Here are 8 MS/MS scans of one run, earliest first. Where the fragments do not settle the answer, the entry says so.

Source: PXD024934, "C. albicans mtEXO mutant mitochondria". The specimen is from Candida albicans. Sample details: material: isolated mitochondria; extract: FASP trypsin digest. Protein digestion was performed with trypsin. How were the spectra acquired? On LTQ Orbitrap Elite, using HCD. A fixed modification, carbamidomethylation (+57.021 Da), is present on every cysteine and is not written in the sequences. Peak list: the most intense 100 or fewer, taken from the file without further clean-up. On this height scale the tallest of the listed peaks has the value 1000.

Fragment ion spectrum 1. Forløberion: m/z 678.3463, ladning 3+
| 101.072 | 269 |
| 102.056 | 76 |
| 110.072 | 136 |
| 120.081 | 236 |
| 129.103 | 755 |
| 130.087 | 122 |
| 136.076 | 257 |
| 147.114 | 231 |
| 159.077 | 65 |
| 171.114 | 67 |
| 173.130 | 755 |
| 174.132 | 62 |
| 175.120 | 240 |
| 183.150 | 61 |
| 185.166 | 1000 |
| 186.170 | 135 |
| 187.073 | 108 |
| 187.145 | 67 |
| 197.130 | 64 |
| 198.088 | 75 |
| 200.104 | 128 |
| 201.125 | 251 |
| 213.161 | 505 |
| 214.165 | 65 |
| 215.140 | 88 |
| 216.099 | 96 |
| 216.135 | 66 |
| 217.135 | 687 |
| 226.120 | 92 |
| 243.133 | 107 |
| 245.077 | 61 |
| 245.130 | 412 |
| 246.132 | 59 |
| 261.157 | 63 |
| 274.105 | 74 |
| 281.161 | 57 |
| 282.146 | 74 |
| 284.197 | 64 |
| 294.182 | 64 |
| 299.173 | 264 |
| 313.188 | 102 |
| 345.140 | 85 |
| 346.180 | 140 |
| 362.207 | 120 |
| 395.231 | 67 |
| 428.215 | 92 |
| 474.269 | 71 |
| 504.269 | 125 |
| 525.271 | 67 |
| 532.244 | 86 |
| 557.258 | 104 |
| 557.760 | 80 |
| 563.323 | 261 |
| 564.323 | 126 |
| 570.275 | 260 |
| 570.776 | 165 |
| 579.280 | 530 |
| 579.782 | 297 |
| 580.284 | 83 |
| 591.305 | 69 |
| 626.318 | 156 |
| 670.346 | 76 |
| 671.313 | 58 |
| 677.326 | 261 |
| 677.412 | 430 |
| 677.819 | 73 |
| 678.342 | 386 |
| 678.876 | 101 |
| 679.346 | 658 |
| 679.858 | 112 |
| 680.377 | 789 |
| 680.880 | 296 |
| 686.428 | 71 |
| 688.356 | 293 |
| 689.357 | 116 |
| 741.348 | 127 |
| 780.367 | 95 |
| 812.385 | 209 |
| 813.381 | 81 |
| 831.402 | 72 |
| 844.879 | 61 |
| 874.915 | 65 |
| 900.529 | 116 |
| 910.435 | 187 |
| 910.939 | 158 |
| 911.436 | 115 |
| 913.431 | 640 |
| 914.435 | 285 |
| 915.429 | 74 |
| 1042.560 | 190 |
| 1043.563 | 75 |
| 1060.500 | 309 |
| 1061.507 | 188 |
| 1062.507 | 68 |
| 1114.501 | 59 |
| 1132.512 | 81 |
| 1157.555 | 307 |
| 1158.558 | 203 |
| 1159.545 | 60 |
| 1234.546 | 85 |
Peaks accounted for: 504.269 [y4], 591.305 [y5], 688.356 [y6], 1234.546 [y11], 831.402 [y15(2+)], 874.915 [y16(2+)], 910.435 [y17(2+)], 213.161 [b2], 284.197 [b3], 243.133 [y2-H2O], 670.346 [y6-H2O], 185.166 [a2], 102.056 [imm(E)], 186.170 [a2+i], 214.165 [b2+i], 689.357 [y6+i], 910.939 [y17(2+)+i], 911.436 [y17(2+)+2i]
Assignment: IVASGELKDSETNPSKDEL with an M+1 precursor
Confidence in the match: fairly confident, 90%

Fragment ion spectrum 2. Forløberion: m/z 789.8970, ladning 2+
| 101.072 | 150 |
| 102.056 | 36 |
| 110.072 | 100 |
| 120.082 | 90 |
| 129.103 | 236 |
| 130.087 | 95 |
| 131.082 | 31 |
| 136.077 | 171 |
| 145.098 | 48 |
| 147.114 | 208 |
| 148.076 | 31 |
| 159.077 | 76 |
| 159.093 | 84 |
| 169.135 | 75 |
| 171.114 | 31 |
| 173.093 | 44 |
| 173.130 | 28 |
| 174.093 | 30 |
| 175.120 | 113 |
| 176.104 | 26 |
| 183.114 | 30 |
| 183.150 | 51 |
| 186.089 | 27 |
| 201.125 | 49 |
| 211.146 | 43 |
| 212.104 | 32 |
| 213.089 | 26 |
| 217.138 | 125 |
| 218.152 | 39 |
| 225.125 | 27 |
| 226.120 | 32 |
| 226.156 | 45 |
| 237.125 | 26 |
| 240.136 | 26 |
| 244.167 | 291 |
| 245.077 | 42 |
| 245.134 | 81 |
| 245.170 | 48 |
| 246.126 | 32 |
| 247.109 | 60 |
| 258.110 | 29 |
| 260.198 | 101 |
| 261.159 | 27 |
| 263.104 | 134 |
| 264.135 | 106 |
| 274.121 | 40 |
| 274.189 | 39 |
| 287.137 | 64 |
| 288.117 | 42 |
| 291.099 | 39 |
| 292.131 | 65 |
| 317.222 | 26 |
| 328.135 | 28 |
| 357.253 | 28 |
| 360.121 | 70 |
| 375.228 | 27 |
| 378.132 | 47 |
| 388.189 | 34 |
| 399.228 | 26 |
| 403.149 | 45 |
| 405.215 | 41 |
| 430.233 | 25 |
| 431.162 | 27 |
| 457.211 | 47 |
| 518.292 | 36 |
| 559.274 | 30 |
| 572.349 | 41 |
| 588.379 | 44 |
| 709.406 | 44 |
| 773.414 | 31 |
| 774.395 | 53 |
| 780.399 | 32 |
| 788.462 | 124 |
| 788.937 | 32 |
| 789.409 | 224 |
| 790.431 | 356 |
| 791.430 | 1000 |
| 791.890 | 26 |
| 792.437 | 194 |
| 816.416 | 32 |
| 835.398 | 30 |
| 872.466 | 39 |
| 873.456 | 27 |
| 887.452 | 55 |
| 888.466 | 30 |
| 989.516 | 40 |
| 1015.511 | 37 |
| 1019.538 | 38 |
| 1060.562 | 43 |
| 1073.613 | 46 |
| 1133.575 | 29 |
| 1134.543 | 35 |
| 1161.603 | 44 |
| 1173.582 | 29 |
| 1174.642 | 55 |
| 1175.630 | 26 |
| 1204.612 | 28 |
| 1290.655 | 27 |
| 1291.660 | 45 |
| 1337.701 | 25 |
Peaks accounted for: 147.114 [y1], 260.198 [y2], 518.292 [y4], 888.466 [y7], 989.516 [y8], 1060.562 [y9], 1161.603 [y10], 1290.655 [y11], 159.077 [b2], 287.137 [b3], 129.103 [y1-H2O], 130.087 [y1-NH3], 131.082 [a2], 101.072 [imm(Q)], 102.056 [imm(E)], 1291.660 [y11+i]
Assignment: TGQETATQEIEELK with an M+2 precursor
Confidence in the match: confident, 99%
Likely co-fragmented peptide: QYLSAQASAVEADPK, charge 2, m/z 789.39; its peaks: 244.167 [y2], 292.131 [b2], 405.215 [b3], 430.233 [y4], 559.274 [y5], 816.416 [y8], 887.452 [y9], 1015.511 [y10], 1173.582 [y12]

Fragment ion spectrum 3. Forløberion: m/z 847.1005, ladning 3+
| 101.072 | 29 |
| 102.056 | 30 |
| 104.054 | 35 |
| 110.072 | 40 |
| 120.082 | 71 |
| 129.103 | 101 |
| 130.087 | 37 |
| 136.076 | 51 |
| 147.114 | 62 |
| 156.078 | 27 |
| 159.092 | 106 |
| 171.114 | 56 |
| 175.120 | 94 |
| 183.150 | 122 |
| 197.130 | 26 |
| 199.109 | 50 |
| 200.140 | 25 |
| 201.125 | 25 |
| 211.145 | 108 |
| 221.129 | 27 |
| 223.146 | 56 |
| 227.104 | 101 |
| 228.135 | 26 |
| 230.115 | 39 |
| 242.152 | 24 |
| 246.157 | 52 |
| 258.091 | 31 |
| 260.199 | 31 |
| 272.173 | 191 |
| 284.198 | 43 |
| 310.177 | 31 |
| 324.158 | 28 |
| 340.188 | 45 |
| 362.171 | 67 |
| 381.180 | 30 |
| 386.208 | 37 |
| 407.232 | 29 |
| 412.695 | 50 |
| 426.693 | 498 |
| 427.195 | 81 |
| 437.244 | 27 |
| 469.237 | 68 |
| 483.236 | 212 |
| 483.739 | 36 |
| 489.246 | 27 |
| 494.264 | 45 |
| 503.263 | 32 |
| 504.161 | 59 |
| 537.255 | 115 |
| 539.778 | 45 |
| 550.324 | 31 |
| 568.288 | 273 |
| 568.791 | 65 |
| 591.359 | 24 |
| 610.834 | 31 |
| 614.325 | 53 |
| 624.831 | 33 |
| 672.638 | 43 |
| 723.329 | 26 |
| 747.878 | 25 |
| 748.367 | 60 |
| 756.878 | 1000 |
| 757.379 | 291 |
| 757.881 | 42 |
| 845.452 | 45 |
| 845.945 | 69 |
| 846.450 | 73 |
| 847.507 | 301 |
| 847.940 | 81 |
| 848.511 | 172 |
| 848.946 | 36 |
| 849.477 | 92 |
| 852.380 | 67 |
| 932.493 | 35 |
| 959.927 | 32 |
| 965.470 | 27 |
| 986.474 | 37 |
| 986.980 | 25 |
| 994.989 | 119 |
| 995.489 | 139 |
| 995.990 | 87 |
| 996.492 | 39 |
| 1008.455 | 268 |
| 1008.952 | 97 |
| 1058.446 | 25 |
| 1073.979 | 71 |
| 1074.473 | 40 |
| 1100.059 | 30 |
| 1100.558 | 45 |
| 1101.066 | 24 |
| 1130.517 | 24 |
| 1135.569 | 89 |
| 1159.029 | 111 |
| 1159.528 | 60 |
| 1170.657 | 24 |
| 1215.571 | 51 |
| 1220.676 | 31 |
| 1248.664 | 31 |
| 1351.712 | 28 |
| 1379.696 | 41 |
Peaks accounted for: 147.114 [y1], 260.199 [y2], 591.359 [y5], 994.989 [y17(2+)], 1100.059 [y19(2+)], 211.145 [b2], 340.188 [b3], 437.244 [b4], 550.324 [b5], 129.103 [y1-H2O], 130.087 [y1-NH3], 986.474 [y17-NH3(2+)], 965.470 [b17-H2O(2+)], 183.150 [a2], 101.072 [imm(Q)], 102.056 [imm(E)], 104.054 [imm(M)], 986.980 [y17-NH3(2+)+i], 995.489 [y17(2+)+i], 995.990 [y17(2+)+2i], 996.492 [y17(2+)+3i], 1100.558 [y19(2+)+i], 1101.066 [y19(2+)+2i]
Assignment: LPEPIPTQNNDDENKEISMLLK with an M+1 precursor
Confidence in the match: fairly confident, 85%

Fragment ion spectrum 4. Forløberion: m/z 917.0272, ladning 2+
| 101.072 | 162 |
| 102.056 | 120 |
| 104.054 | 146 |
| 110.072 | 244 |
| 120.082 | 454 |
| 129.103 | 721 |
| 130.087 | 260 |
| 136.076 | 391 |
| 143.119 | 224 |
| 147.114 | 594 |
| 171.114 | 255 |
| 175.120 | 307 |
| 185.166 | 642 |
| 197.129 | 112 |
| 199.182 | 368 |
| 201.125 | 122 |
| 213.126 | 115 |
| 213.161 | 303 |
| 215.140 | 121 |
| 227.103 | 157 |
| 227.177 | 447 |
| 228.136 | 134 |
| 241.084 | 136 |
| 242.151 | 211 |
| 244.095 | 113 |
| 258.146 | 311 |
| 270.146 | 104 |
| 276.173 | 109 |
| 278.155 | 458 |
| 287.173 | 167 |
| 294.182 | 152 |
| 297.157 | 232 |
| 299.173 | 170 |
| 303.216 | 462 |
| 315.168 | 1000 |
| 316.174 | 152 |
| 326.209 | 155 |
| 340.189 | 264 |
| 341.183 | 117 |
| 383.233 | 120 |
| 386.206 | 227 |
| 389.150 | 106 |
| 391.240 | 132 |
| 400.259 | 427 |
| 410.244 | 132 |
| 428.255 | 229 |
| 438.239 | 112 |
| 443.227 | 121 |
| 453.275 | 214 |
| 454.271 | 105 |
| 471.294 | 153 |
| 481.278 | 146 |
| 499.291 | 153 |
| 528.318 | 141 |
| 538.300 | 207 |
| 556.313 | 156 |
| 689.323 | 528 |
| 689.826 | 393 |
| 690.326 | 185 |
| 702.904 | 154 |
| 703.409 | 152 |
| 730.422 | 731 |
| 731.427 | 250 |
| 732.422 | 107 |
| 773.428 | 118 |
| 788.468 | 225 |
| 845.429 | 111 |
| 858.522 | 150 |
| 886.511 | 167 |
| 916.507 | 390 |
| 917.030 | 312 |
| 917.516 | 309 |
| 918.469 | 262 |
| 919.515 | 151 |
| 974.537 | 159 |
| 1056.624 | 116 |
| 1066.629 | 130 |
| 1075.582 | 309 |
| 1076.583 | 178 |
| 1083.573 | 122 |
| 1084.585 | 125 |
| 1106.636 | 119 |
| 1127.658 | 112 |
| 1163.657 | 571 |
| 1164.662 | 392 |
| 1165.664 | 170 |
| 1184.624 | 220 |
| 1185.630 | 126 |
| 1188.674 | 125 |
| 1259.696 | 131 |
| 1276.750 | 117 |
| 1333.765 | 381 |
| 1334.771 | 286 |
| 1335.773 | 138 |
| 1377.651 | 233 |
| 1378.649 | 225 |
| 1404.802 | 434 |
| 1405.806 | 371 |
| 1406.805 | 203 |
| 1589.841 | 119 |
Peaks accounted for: 147.114 [y1], 278.155 [y2], 391.240 [y3], 730.422 [y6], 858.522 [y7], 1106.636 [y9], 1163.657 [y10], 1276.750 [y11], 1333.765 [y12], 1404.802 [y13], 702.904 [y13(2+)], 258.146 [b3], 315.168 [b4], 428.255 [b5], 499.291 [b6], 556.313 [b7], 974.537 [b11], 129.103 [y1-H2O], 130.087 [y1-NH3], 297.157 [b4-H2O], 410.244 [b5-H2O], 481.278 [b6-H2O], 538.300 [b7-H2O], 287.173 [a4], 400.259 [a5], 471.294 [a6], 528.318 [a7], 228.136 [internal GIG], 242.151 [internal GIA], 299.173 [internal GIAG], 340.189 [internal PEL], 453.275 [internal PELI], 102.056 [imm(E)], 104.054 [imm(M)], 120.082 [imm(F)], 316.174 [b4+i], 703.409 [y13(2+)+i], 731.427 [y6+i], 1164.662 [y10+i], 1165.664 [y10+2i], 1334.771 [y12+i], 1335.773 [y12+2i], 1405.806 [y13+i], 1406.805 [y13+2i]
Assignment: SGIGIAGIGTFKPELIMK with an M+1 precursor
Confidence in the match: confident, 99%

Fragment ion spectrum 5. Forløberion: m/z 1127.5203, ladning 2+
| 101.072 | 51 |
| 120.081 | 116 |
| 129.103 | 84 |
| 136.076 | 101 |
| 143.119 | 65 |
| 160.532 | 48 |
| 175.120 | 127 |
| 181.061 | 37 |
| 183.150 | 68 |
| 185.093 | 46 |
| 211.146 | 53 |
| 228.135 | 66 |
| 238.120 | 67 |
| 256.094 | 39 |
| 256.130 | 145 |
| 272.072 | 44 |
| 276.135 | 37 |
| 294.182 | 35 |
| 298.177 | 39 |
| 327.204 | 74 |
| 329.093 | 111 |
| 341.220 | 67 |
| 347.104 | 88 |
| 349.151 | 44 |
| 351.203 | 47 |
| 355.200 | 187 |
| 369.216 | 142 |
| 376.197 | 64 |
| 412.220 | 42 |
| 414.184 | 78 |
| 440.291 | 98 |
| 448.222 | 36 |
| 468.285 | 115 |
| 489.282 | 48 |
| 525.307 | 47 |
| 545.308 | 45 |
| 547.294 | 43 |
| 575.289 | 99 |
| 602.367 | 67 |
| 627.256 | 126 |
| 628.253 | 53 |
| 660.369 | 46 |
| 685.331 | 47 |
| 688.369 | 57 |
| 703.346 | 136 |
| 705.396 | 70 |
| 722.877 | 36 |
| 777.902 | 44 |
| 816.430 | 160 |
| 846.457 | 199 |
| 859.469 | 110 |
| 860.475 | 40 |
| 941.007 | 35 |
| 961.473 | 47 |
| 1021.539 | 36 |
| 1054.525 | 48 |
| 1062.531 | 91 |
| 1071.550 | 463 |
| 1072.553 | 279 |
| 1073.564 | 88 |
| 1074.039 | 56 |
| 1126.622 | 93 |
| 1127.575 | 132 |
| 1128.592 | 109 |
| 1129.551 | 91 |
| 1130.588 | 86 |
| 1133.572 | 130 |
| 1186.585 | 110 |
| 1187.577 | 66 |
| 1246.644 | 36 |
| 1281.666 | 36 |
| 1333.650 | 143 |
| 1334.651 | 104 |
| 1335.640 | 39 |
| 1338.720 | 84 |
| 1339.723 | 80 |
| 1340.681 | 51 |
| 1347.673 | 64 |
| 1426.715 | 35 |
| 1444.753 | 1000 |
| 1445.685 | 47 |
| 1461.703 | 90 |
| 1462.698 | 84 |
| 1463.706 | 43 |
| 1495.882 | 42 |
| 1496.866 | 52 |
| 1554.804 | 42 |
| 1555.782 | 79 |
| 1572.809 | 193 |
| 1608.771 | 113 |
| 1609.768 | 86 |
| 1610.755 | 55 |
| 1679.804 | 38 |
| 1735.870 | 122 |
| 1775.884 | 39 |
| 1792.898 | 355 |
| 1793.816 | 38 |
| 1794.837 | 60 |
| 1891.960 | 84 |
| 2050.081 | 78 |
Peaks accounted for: 175.120 [y1], 376.197 [y3], 489.282 [y4], 602.367 [y5], 859.469 [y7], 1071.550 [y9], 1186.585 [y10], 1333.650 [y11], 1461.703 [y12], 1608.771 [y13], 1679.804 [y14], 347.104 [b3], 1054.525 [y9-NH3], 272.072 [b2-H2O], 329.093 [b3-H2O], 627.256 [b6-H2O], 341.220 [internal LLN], 101.072 [imm(Q)], 120.081 [imm(F)], 860.475 [y7+i], 1072.553 [y9+i], 1073.564 [y9+2i], 1334.651 [y11+i], 1462.698 [y12+i], 1463.706 [y12+2i], 1609.768 [y13+i]
Assignment: ECGINAFQFDPDQELLNSR with an M+1 precursor
Confidence in the match: confident, 98%

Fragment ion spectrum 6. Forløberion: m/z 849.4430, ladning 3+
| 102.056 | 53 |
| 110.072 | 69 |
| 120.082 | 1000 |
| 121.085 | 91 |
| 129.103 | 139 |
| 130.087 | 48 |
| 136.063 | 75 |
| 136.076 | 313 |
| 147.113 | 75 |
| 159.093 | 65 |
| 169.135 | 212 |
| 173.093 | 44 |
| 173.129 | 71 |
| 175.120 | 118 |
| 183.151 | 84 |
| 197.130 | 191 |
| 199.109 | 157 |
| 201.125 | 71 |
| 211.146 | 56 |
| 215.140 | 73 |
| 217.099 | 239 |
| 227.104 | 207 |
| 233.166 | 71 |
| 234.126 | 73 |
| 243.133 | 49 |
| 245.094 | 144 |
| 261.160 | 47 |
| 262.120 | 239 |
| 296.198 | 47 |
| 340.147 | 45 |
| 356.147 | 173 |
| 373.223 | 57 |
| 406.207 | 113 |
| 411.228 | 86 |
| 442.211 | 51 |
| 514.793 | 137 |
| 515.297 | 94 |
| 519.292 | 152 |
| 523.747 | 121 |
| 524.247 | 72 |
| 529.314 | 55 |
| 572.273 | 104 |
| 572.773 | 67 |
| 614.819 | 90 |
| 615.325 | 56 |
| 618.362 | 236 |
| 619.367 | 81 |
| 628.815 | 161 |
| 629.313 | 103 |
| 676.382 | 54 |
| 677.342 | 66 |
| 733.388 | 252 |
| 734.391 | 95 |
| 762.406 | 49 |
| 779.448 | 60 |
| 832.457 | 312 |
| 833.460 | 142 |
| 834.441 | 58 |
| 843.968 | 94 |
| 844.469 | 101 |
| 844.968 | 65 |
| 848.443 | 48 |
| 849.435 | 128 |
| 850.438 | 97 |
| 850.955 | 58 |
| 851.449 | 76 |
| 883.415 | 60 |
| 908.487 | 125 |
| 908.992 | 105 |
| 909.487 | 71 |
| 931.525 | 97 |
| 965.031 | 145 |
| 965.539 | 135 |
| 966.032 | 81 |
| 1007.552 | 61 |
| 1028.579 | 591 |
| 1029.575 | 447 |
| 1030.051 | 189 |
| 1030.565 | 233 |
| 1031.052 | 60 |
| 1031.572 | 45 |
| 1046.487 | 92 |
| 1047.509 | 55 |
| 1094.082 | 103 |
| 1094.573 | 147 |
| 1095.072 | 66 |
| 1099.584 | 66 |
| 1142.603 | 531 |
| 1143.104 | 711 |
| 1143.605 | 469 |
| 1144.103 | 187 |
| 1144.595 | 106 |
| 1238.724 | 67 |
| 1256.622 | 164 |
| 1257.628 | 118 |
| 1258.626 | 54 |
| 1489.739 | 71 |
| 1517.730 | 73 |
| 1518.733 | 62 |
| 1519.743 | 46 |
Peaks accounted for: 175.120 [y1], 406.207 [y4], 519.292 [y5], 618.362 [y6], 733.388 [y7], 832.457 [y8], 931.525 [y9], 1028.579 [y10], 514.793 [y10(2+)], 1238.724 [y12], 779.448 [y14(2+)], 843.968 [y15(2+)], 908.487 [y16(2+)], 965.031 [y17(2+)], 1094.082 [y19(2+)], 1142.603 [y20(2+)], 262.120 [b2], 1517.730 [b12], 245.094 [b2-NH3], 234.126 [a2], 1489.739 [a12], 169.135 [internal PV-CO], 173.129 [internal LS-CO], 183.151 [internal PL-CO], 197.130 [internal PV], 199.109 [internal PE-CO], 201.125 [internal LS], 211.146 [internal PL], 215.140 [internal EL-CO], 227.104 [internal PE], 243.133 [internal EL], 296.198 [internal PVV], 356.147 [internal PEE], 411.228 [internal PVVD], 102.056 [imm(E)], 120.082 [imm(F)], 136.076 [imm(Y)], 121.085 [imm(F)+i], 515.297 [y10(2+)+i], 619.367 [y6+i], 734.391 [y7+i], 833.460 [y8+i], 844.469 [y15(2+)+i], 844.968 [y15(2+)+2i], 908.992 [y16(2+)+i], 909.487 [y16(2+)+2i], 965.539 [y17(2+)+i], 966.032 [y17(2+)+2i], 1029.575 [y10+i], 1143.104 [y20(2+)+i], 1143.605 [y20(2+)+2i], 1144.103 [y20(2+)+3i], 1518.733 [b12+i], 1519.743 [b12+2i]
Assignment: FNPEELEERYPLPVVDVLSGSR with an M+1 precursor
Confidence in the match: confident, 99%

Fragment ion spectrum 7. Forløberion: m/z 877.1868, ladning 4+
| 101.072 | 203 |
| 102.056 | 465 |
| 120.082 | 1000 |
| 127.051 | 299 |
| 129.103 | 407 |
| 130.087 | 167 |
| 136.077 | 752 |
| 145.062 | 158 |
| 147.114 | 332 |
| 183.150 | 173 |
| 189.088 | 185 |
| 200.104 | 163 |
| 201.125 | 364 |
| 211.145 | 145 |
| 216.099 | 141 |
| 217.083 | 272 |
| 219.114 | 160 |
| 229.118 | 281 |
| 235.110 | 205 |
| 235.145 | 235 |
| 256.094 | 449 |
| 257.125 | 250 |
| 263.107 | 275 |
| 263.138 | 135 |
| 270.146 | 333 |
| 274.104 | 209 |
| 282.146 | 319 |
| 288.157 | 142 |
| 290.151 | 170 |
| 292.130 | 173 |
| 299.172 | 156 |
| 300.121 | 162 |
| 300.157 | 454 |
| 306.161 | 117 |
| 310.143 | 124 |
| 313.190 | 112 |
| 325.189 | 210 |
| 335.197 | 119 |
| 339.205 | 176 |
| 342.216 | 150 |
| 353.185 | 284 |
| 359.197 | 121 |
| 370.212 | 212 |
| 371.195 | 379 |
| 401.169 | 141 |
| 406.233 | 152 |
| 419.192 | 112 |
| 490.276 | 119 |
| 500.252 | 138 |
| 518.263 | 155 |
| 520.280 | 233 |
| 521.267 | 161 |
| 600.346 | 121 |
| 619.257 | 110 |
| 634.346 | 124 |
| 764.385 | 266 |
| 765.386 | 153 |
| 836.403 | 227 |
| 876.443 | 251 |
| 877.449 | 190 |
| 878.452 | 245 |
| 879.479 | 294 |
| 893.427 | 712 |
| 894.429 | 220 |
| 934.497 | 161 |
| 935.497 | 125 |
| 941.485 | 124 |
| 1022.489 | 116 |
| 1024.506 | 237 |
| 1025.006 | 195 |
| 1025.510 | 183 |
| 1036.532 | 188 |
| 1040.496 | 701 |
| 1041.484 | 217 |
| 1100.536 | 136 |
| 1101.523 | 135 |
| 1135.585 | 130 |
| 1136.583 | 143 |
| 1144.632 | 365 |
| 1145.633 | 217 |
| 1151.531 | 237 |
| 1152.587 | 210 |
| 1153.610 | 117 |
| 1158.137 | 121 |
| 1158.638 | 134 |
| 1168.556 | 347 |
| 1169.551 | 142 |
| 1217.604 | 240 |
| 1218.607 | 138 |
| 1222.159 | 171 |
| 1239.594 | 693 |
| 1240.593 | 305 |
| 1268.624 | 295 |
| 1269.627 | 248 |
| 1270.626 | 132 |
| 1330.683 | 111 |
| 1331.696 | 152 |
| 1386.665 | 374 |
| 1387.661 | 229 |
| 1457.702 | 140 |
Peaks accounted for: 147.114 [y1], 764.385 [y6], 934.497 [y8], 1144.632 [y10], 145.062 [b2], 274.104 [b3], 129.103 [y1-H2O], 130.087 [y1-NH3], 406.233 [y3-NH3], 520.280 [y4-H2O], 521.267 [y4-NH3], 127.051 [b2-H2O], 256.094 [b3-H2O], 353.185 [internal QEI-H2O], 371.195 [internal QEI], 101.072 [imm(Q)], 102.056 [imm(E)], 120.082 [imm(F)], 136.077 [imm(Y)], 765.386 [y6+i], 935.497 [y8+i], 1145.633 [y10+i]
Assignment: GSEFDFDTYQEIINRPDGFKPLGLPEDYIK with an M+2 precursor
Confidence in the match: tentative, 40%
Also possible: GSEFDFDTYQEIIN[Deamidated]RPDGFKPLGLPEDYIK with an M+1 precursor [doubtful, 15%]
Deamidation and a 13C precursor both add about 1 Da.

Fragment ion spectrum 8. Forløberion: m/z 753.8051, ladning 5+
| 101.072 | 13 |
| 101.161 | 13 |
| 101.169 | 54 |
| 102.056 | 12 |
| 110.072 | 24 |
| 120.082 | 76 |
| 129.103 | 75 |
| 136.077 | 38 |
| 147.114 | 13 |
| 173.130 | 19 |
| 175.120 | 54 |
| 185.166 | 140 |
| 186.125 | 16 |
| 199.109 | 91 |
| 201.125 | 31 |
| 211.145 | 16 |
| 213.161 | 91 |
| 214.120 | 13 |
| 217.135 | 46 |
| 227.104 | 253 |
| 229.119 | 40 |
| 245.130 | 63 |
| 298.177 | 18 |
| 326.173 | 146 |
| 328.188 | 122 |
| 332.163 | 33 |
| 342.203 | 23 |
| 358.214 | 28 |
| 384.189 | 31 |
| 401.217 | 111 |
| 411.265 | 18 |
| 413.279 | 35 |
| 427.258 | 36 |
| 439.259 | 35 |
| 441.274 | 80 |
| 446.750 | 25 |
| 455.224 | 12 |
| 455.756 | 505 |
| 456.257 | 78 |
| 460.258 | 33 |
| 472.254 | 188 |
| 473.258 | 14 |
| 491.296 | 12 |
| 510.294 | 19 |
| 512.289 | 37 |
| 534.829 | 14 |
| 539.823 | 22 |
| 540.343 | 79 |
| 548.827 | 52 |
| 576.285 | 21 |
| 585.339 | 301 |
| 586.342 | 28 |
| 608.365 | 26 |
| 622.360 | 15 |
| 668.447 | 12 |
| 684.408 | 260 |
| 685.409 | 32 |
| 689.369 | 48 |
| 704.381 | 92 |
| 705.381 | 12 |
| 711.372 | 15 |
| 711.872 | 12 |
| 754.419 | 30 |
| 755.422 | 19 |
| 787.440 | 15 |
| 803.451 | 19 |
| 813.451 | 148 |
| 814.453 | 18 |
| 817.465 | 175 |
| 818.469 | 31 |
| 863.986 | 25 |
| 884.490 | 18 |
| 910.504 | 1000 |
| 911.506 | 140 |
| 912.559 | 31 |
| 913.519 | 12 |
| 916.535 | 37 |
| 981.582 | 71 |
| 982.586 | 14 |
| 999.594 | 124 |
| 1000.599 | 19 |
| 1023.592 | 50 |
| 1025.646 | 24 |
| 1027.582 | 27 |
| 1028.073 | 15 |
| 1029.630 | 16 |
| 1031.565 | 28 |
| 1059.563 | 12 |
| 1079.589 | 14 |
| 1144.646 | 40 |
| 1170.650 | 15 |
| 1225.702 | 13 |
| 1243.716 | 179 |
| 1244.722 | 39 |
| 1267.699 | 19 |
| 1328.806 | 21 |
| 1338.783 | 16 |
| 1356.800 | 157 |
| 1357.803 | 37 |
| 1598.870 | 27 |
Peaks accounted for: 147.114 [y1], 328.188 [y8(3+)], 1079.589 [y9], 201.125 [b2], 711.372 [b12(2+)], 129.103 [y1-H2O], 173.130 [a2], 101.072 [imm(Q)], 102.056 [imm(E)], 110.072 [imm(H)], 120.082 [imm(F)], 136.077 [imm(Y)], 711.872 [b12(2+)+i]
Assignment: LSQELEKDHLIDLIFLDTLYHFPQTHELVQK with an M+2 precursor
Confidence in the match: doubtful, 30%